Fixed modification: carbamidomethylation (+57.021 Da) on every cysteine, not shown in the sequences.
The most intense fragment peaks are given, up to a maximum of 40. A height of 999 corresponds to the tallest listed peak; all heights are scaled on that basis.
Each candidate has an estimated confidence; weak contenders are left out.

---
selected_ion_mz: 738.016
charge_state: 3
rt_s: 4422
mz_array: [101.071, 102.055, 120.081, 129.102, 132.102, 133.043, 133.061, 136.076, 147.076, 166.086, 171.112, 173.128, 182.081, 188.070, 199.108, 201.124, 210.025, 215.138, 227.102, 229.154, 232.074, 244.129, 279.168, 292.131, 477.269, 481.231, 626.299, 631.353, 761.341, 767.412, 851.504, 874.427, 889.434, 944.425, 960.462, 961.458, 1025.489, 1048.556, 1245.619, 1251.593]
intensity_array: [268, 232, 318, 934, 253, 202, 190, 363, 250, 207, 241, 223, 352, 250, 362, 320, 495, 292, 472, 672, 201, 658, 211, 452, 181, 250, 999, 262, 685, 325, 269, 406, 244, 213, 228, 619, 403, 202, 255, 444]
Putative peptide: SSQKSENISPEEEYKIACL
Probability: 0.90
Other possibilities: -
Molecular formula: C93H150N24O36S | Monoisotopic mass: 2211.0365 Da | Share of listed intensity explained: 44% | Bonds covered: 7 of 18 | Protein: Nck-associated protein 1 (NCKAP1, Q9Y2A7) | Protein's organism: Homo sapiens | Measured neutral mass: 2211.026 Da
Annotated peaks: 101.071 [immonium Q] | 102.055 [immonium E] | 132.102 [y1] | 133.043 [immonium C(cam)] | 136.076 [immonium Y] | 147.076 [a2] | 292.131 [y2] | 481.231 [b9++] | 626.299 [y10++] | 761.341 [b7] | 767.412 [y6] | 874.427 [b8] | 944.425 [b9-NH3] | 961.458 [b9] | 1025.489 [y8] | 1251.593 [y10]

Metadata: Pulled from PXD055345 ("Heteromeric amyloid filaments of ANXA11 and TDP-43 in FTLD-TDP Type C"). Source species: Homo sapiens. Sample details: material: prefrontal cortex, sarkosyl-insoluble filament extract; clinical group: FTLD-TDP type C; extract: sarkosyl-insoluble, chymotrypsin digest; fraction: 2. Protease for the digest: chymotrypsin. Fragmentation was carried out by HCD, with Q Exactive Plus as the instrument.